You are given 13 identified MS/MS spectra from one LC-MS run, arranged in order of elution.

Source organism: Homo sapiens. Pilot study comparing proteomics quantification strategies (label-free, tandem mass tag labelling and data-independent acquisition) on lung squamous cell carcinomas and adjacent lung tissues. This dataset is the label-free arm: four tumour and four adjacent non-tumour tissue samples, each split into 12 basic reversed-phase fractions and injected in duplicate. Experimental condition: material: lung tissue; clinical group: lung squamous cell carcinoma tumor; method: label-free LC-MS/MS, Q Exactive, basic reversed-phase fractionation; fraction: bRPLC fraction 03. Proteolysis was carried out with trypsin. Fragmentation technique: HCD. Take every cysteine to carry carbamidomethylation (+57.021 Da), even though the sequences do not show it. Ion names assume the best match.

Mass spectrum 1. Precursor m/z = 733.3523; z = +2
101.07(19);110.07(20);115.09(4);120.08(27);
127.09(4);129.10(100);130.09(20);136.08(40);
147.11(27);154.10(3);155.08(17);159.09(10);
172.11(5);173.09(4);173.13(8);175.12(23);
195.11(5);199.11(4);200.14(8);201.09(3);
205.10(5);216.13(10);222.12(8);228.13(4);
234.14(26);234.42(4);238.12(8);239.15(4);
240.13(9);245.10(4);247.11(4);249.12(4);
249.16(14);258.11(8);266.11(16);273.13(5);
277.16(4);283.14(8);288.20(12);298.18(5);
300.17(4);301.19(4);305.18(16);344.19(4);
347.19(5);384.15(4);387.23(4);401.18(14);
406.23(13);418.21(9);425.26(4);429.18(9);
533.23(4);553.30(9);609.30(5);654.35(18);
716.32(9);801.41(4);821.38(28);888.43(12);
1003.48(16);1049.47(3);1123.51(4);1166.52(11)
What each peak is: 147.11 y1 +K, 234.14 y2 +S, 305.18 y3 +A, 406.23 y4 +T, 553.30 y5 +F, 654.35 y6 +T, 801.41 y7 +F, 888.43 y8 +S, 1003.48 y9 +D, 1166.52 y10 +Y, 172.11 b1 +[+43.0058]-K, 300.17 b2 +Q, 129.10 y1-H2O, 130.09 y1-NH3, 216.13 y2-H2O, 283.14 b2-NH3, 101.07 imm(Q), 120.08 imm(F), 136.08 imm(Y)
Top hit: [+43.0058]-KQYDSFTFTASK
How sure: 99%
Protein match: Transmembrane emp24 domain-containing protein 7 (TMED7, Q9Y3B3) | Protein positions: 91-102

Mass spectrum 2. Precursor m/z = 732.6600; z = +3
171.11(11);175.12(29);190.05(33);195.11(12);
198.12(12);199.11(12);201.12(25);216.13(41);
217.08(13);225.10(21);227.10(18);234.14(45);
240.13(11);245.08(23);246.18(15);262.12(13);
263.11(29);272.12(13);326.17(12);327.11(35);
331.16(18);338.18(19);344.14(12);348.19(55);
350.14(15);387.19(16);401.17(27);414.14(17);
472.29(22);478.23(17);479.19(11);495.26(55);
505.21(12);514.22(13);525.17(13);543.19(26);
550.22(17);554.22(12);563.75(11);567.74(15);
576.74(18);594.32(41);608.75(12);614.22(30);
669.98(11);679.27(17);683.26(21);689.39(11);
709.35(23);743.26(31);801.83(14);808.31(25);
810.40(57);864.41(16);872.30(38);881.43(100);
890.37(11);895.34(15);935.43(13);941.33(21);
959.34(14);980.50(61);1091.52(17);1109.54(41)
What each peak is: 234.14 y2 +SK, 348.19 y3 +N, 495.26 y4 +F, 594.32 y5 +V, 709.35 y6 +D, 810.40 y7 +T, 881.43 y8 +A, 980.50 y9 +V, 1109.54 y10 +E, 935.43 y17^2, 190.05 b1 +[+42.0106]-M[+15.9949], 327.11 b2 +H, 414.14 b3 +S, 543.19 b4 +E, 614.22 b5 +A, 743.26 b6 +E, 872.30 b7 +E, 959.34 b8 +S, 608.75 b10^2 +KE, 801.83 b14^2, 216.13 y2-H2O, 331.16 y3-NH3, 478.23 y4-NH3, 864.41 y8-NH3, 1091.52 y10-H2O, 263.11 b2-CH4SO, 350.14 b3-CH4SO, 479.19 b4-CH4SO, 525.17 b4-H2O, 679.27 b6-CH4SO, 808.31 b7-CH4SO, 895.34 b8-CH4SO, 941.33 b8-H2O, 171.11 internal-VA, 217.08 internal-SE, 225.10 internal-HS, 262.12 internal-FN, 387.19 internal-VATD
Top hit: [+42.0106]-M[+15.9949]HSEAEESKEVATDVFNSK
How sure: 90%
Protein match: Tumor necrosis factor alpha-induced protein 8 (TNFAIP8, O95379) | Protein positions: 1-19

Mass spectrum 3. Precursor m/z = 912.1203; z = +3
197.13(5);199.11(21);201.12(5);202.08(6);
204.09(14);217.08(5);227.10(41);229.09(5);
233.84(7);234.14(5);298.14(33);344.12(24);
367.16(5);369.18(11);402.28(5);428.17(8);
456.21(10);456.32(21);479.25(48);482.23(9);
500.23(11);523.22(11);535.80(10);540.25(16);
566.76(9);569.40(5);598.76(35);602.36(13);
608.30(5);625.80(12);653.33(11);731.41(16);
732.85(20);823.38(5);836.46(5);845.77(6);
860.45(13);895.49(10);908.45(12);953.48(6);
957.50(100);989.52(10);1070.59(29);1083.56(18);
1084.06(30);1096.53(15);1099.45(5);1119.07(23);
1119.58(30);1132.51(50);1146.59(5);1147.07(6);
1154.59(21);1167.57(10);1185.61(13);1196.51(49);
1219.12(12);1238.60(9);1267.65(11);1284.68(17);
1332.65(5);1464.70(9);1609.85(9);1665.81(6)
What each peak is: 402.28 y3 +RVK, 602.36 y5 +AE, 731.41 y6 +E, 860.45 y7 +E, 957.50 y8 +P, 479.25 y8^2, 1070.59 y9 +L, 535.80 y9^2, 1185.61 y10 +D, 1284.68 y11 +V, 1609.85 y14 +PID, 989.52 y17^2 +PRD, 1083.56 y19^2 +ST, 1119.07 y20^2 +A, 1154.59 y21^2 +A, 1219.12 y22^2 +E, 1267.65 y23^2 +P, 298.14 b3 +[+42.0106]-ASP, 369.18 internal-PEAA, 456.21 internal-PEAAS, 1084.06 y19^2 M+1
Top hit: [+42.0106]-ASPEAASTPRDPIDVDLPEEAERVK
How sure: 99%
Protein match: Protein PML (PML, P29590) | Protein positions: 402-426

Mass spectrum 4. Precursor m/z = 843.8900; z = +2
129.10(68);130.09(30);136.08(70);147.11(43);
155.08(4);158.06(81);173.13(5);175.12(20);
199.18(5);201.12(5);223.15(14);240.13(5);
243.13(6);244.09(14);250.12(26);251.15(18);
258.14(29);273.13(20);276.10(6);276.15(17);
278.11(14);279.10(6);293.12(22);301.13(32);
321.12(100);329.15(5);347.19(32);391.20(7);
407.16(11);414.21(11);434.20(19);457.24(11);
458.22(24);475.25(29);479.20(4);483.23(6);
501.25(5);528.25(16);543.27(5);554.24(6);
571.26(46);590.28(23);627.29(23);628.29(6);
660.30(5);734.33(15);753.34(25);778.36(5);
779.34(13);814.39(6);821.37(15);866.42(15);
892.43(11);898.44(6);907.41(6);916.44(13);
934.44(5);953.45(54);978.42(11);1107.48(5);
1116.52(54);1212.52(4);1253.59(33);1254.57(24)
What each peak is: 147.11 y1 +K, 276.15 y2 +E, 347.19 y3 +A, 475.25 y4 +Q, 590.28 y5 +D, 753.34 y6 +Y, 866.42 y7 +L, 953.45 y8 +S, 1116.52 y9 +Y, 1253.59 y10 +H, 627.29 y10^2, 158.06 b1 +[+43.0058]-N, 321.12 b2 +Y, 434.20 b3 +L, 571.26 b4 +H, 734.33 b5 +Y, 821.37 b6 +S, 934.44 b7 +L, 1212.52 b9 +YD, 129.10 y1-H2O, 130.09 y1-NH3, 258.14 y2-H2O, 457.24 y4-H2O, 458.22 y4-NH3, 554.24 b4-NH3, 916.44 b7-H2O, 293.12 a2, 173.13 internal-SL-CO, 201.12 internal-SL, 223.15 internal-LH-CO, 244.09 internal-DQ, 251.15 internal-LH, 273.13 internal-HY-CO, 279.10 internal-YD, 301.13 internal-HY, 407.16 internal-YDQ, 414.21 internal-YLH, 501.25 internal-LHYS, 136.08 imm(Y)
Top hit: [+43.0058]-NYLHYSLYDQAEK
How sure: 99%
Protein match: 26S proteasome non-ATPase regulatory subunit 3 (PSMD3, O43242) | Protein positions: 257-269

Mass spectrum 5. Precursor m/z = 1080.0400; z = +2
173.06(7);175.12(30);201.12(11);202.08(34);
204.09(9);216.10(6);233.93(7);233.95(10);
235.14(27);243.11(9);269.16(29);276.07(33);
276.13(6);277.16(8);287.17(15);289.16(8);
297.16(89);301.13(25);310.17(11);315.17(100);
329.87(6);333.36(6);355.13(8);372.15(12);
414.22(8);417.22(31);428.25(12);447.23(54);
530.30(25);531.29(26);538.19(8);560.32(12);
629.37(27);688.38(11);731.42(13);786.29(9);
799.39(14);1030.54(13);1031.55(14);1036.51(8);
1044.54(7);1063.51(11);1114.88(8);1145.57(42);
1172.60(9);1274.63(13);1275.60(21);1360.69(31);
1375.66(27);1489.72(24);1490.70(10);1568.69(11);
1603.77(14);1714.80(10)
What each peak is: 310.17 y2 +YK, 447.23 y3 +H, 560.32 y4 +I, 688.38 y5 +Q, 1172.60 y9, 1360.69 y11 +ST, 1489.72 y12 +E, 1603.77 y13 +N, 202.08 b2 +[+43.0058]-AS, 315.17 b3 +L, 428.25 b4 +L, 799.39 b7 +QNE, 1714.80 y14-NH3, 297.16 b3-H2O, 287.17 a3, 201.12 internal-SL, 216.10 internal-TN, 243.11 internal-QN, 301.13 internal-HY, 372.15 internal-QNE, 414.22 internal-IHY
Top hit: [+43.0058]-ASLLQNESTNEQLQIHYK
How sure: 99%
Protein match: COP9 signalosome complex subunit 4 (COPS4, Q9BT78) | Protein positions: 171-188

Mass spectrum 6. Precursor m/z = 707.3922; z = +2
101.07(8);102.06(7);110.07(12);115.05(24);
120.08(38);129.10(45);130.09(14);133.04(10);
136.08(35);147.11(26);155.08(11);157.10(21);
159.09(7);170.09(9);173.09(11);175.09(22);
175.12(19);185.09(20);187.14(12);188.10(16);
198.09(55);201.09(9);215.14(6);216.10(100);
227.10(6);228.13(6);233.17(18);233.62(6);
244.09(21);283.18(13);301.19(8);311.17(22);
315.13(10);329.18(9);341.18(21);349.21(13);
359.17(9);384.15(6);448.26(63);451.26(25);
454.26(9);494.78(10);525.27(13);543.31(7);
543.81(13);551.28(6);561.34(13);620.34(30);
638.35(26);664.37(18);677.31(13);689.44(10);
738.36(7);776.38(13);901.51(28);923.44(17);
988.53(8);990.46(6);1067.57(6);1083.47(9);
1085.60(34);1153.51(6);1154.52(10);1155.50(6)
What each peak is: 147.11 y1 +K, 448.26 y4 +PGF, 561.34 y5 +L, 689.44 y6 +K, 901.51 y8 +PD, 451.26 y8^2, 494.78 y9^2 +S, 1085.60 y10 +P, 543.31 y10^2, 115.05 b1 +[+43.0058]-A, 216.10 b2 +T, 329.18 b3 +L, 129.10 y1-H2O, 130.09 y1-NH3, 198.09 b2-H2O, 311.17 b3-H2O, 188.10 a2, 301.19 a3, 155.08 internal-PG, 157.10 internal-PS-CO, 185.09 internal-PS, 187.14 internal-TL-CO, 215.14 internal-TL, 341.18 internal-PDK, 454.26 internal-PDKL, 525.27 internal-PSPDK, 638.35 internal-PSPDKL, 120.08 imm(F)
Top hit: [+43.0058]-ATLPSPDKLPGFK
How sure: 99%
Protein match: Ubiquitin-like modifier-activating enzyme 1 (UBA1, P22314) | Protein positions: 831-843

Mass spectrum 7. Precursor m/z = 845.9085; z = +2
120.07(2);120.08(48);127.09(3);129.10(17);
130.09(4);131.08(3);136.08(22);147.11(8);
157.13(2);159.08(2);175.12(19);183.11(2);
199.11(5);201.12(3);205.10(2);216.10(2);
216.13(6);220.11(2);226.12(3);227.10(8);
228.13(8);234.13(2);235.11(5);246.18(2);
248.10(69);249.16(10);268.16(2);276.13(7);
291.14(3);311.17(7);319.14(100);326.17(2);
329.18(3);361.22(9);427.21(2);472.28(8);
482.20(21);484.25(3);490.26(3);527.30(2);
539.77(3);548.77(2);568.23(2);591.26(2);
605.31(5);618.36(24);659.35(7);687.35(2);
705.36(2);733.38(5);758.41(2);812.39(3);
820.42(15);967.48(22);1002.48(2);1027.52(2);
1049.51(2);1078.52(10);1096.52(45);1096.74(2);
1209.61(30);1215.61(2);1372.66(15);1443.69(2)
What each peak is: 175.12 y1 +R, 361.22 y3 +SV, 490.26 y4 +E, 618.36 y5 +K, 733.38 y6 +D, 820.42 y7 +S, 967.48 y8 +F, 484.25 y8^2, 1096.52 y9 +E, 548.77 y9^2, 1209.61 y10 +I, 605.31 y10^2, 1372.66 y11 +Y, 1443.69 y12 +A, 248.10 b2 +[+43.0058]-GF, 319.14 b3 +A, 482.20 b4 +Y, 1078.52 y9-H2O, 539.77 y9-H2O^2, 220.11 a2, 291.14 a3, 235.11 internal-AY, 120.08 imm(F), 136.08 imm(Y)
Top hit: [+43.0058]-GFAYIEFSDKESVR
How sure: 99%
Protein match: Polyadenylate-binding protein 2 (PABPN1, Q86U42) | Protein positions: 214-227

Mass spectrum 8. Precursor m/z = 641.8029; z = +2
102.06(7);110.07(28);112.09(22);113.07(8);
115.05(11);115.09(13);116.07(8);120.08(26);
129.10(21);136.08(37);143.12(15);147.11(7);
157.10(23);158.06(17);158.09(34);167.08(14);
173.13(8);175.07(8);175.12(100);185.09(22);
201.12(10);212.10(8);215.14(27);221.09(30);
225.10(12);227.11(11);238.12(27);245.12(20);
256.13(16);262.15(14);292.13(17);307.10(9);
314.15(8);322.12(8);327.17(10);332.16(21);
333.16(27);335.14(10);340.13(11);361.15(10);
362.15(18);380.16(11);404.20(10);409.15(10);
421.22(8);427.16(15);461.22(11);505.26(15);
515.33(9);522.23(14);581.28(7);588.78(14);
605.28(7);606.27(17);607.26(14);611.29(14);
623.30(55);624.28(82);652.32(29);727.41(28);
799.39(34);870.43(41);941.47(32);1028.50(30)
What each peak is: 175.12 y1 +R, 505.26 y4 +CVA, 652.32 y5 +F, 799.39 y6 +F, 870.43 y7 +A, 941.47 y8 +A, 1028.50 y9 +S, 158.06 b1 +[+43.0058]-N, 158.09 y1-NH3, 227.11 a2, 314.15 a3, 238.12 internal-PSA-H2O, 256.13 internal-PSA, 327.17 internal-PSAA, 112.09 imm(R-NH3), 120.08 imm(F)
Top hit: [+43.0058]-NPSAAFFCVAR
How sure: 99%
Protein match: Gamma-glutamylcyclotransferase (GGCT, O75223) | Protein positions: 35-45

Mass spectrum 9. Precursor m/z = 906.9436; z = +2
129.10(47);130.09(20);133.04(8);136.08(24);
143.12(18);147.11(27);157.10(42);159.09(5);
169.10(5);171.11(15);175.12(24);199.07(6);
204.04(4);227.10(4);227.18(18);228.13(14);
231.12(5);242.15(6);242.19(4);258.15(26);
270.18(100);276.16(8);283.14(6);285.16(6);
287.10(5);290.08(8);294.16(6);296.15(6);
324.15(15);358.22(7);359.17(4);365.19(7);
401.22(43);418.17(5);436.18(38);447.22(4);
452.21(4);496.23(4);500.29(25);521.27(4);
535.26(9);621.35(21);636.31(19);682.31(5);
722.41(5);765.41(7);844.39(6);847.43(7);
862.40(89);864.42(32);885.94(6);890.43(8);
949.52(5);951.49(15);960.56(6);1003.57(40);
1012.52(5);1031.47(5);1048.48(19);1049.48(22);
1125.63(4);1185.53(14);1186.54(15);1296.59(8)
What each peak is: 147.11 y1 +K, 276.16 y2 +E, 436.18 y3 +C, 535.26 y4 +V, 636.31 y5 +T, 862.40 y7 +PE, 1048.48 y8 +W, 1185.53 y9 +H, 157.10 b1 +[+43.0058]-L, 270.18 b2 +I, 401.22 b3 +M, 500.29 b4 +V, 765.41 b6 +QH, 951.49 b7 +W, 130.09 y1-NH3, 258.15 y2-H2O, 418.17 y3-H2O, 844.39 y7-H2O, 129.10 a1, 242.19 a2, 227.10 internal-PE, 228.13 internal-VQ, 231.12 internal-MV, 290.08 internal-CE, 296.15 internal-HW-CO, 324.15 internal-HW, 359.17 internal-MVQ, 365.19 internal-VQH, 452.21 internal-QHW, 496.23 internal-MVQH, 133.04 imm(C(cam)), 159.09 imm(W), 1049.48 y8 M+1, 1186.54 y9 M+1
Top hit: [+43.0058]-LIMVQHWPETVCEK
How sure: 99%
Protein match: Ribonuclease T2 (RNASET2, O00584) | Protein positions: 37-50

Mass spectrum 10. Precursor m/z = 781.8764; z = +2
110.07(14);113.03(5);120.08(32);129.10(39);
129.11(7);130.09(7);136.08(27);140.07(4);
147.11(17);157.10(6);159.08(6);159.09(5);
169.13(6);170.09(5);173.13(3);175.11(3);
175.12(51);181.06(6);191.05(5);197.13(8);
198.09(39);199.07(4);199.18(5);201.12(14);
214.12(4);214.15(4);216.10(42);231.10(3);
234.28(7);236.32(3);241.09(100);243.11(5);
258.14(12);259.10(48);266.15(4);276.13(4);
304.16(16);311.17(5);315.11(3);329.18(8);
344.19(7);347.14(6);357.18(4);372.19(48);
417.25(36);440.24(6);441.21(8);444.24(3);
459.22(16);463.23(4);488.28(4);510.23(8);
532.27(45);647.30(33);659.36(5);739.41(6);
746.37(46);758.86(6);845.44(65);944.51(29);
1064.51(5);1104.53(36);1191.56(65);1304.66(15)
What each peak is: 175.12 y1 +R, 304.16 y2 +E, 417.25 y3 +I, 532.27 y4 +D, 647.30 y5 +D, 746.37 y6 +V, 845.44 y7 +V, 944.51 y8 +V, 1104.53 y9 +C, 1191.56 y10 +S, 1304.66 y11 +L, 259.10 b2 +[+43.0058]-SQ, 372.19 b3 +L, 459.22 b4 +S, 241.09 b2-H2O, 441.21 b4-H2O, 344.19 a3, 173.13 internal-LS-CO, 201.12 internal-LS, 311.17 internal-QLS-H2O, 329.18 internal-QLS, 347.14 internal-SCV
Top hit: [+43.0058]-SQLSCVVVDDIER
How sure: 99%
Protein match: Vesicle-fusing ATPase (NSF, P46459) | Protein positions: 595-607

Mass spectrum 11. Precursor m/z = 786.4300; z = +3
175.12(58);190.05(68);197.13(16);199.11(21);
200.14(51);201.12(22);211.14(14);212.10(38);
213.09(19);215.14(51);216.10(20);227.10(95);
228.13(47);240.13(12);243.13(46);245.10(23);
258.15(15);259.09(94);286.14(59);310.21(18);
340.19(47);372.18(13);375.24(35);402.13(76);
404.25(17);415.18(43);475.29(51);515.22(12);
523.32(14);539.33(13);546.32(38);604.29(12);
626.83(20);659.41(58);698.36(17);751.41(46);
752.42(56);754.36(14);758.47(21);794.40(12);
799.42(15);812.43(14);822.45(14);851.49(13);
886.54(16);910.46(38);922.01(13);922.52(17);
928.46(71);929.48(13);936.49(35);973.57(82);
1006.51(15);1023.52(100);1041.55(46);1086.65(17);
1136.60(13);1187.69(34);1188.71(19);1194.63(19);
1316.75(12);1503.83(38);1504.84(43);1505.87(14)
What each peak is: 404.25 y3 +KEK, 475.29 y4 +A, 546.32 y5 +A, 659.41 y6 +L, 758.47 y7 +V, 886.54 y8 +Q, 973.57 y9 +S, 1086.65 y10 +L, 1187.69 y11 +T, 1316.75 y12 +Q[+0.9840], 243.13 b2 +EL, 799.42 b7, 928.46 b8 +E, 1041.55 b9 +I, 258.15 y2-H2O, 523.32 b5-H2O, 910.46 b8-H2O, 1023.52 b9-H2O, 215.14 a2, 372.18 internal-EEI
Top hit: ELAKVEEEIQ[+0.9840]TLSQVLAAKEK
How sure: 95%
Protein match: Tumor protein D52 (TPD52, P55327) | Protein positions: 82-102

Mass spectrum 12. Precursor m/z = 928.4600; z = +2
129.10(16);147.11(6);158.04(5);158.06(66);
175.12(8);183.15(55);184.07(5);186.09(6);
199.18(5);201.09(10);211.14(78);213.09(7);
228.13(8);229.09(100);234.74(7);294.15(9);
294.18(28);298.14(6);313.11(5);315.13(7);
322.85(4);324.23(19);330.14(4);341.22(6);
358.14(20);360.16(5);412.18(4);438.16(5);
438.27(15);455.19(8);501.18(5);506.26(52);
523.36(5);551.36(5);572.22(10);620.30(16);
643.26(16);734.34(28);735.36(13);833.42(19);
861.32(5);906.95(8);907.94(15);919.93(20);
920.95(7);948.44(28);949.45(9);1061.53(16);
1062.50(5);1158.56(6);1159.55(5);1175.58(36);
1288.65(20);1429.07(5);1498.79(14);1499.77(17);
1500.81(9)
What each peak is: 147.11 y1 +K, 294.18 y2 +F, 506.26 y4 +PD, 620.30 y5 +N, 734.34 y6 +N, 833.42 y7 +V, 948.44 y8 +D, 1061.53 y9 +L, 1175.58 y10 +N, 1288.65 y11 +I, 1498.79 y13 +PL, 158.06 b1 +[+43.0058]-N, 229.09 b2 +A, 358.14 b3 +E, 455.19 b4 +P, 129.10 y1-H2O, 1158.56 y10-NH3, 438.16 b4-NH3, 330.14 a3, 183.15 internal-PL-CO, 201.09 internal-AE, 211.14 internal-PL, 213.09 internal-PD, 228.13 internal-IN, 298.14 internal-AEP, 324.23 internal-PLI, 341.22 internal-LIN, 438.27 internal-PLIN
Top hit: [+43.0058]-NAEPLINLDVNNPDFK
How sure: 99%
Protein match: RNA transcription, translation and transport factor protein (RTRAF, Q9Y224) | Protein positions: 116-131

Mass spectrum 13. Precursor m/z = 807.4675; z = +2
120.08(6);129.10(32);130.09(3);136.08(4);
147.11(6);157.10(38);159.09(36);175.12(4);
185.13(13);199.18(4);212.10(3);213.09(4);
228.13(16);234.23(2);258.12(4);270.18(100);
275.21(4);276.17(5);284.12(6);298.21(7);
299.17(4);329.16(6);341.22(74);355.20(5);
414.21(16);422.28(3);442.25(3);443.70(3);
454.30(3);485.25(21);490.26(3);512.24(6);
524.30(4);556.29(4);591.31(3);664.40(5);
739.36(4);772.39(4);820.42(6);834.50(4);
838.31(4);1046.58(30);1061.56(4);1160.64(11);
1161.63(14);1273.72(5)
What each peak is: 147.11 y1 +K, 275.21 y2 +K, 422.28 y3 +F, 664.40 y5 +EL, 834.50 y7 +AV, 1046.58 y9 +PD, 1160.64 y10 +N, 1273.72 y11 +L, 157.10 b1 +[+43.0058]-L, 270.18 b2 +L, 341.22 b3 +A, 454.30 b4 +L, 130.09 y1-NH3, 1061.56 b10-H2O, 129.10 a1, 185.13 internal-LA, 212.10 internal-NP, 213.09 internal-PD, 228.13 internal-LN, 276.17 internal-FK, 284.12 internal-PDA, 298.21 internal-LAL, 299.17 internal-ALN, 512.24 internal-PDAVE, 120.08 imm(F)
Top hit: [+43.0058]-LLALNPDAVELFKK
How sure: 99%
Protein match: Ubiquitin-associated domain-containing protein 1 (UBAC1, Q9BSL1) | Protein positions: 166-179